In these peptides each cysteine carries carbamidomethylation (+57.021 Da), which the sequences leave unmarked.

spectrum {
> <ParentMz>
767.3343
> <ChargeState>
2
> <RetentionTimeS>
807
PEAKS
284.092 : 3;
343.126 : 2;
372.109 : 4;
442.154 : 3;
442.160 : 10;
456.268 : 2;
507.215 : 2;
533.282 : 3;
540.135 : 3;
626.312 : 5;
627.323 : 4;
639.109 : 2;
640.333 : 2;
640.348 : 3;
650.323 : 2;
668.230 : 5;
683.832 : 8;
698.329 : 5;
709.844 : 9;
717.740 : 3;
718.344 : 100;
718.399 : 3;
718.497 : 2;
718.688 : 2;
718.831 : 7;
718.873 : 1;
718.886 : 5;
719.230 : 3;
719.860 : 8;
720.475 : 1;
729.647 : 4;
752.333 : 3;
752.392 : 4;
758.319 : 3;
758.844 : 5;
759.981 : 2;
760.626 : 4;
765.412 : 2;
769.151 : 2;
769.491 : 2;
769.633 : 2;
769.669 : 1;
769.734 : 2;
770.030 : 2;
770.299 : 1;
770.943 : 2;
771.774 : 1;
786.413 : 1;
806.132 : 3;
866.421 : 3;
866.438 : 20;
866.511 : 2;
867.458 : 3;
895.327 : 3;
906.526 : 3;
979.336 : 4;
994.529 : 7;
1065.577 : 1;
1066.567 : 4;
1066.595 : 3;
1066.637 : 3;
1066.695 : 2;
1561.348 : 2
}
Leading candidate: S(ph)DGEAKPEPSPSPR 90%
Elemental formula: C60H97N18O27P | Calculated monoisotopic mass: 1532.6508 Da | Explained intensity: 52% | Cleavages seen: 6 of 13 | Source protein: DNA (cytosine-5)-methyltransferase 1 (DNMT1, P26358) | Organism: Homo sapiens | Neutral mass: 1532.654 Da | Order taken from the database: G3-E4, P7-E8, P9-R14
Annotation:
y6	640.348
y8 +PE	866.438
y9 +K	994.529
y10 +A	1065.577
y10^2	533.282
y12^2 +GE	626.312
y13^2 +D	683.832
b5	540.135
b6 +K	668.230
b5-H3PO4	442.160
parent-H3PO4^2	718.344
parent-H2O^2	758.319

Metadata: The sample comes from Homo sapiens. Digest: trypsin.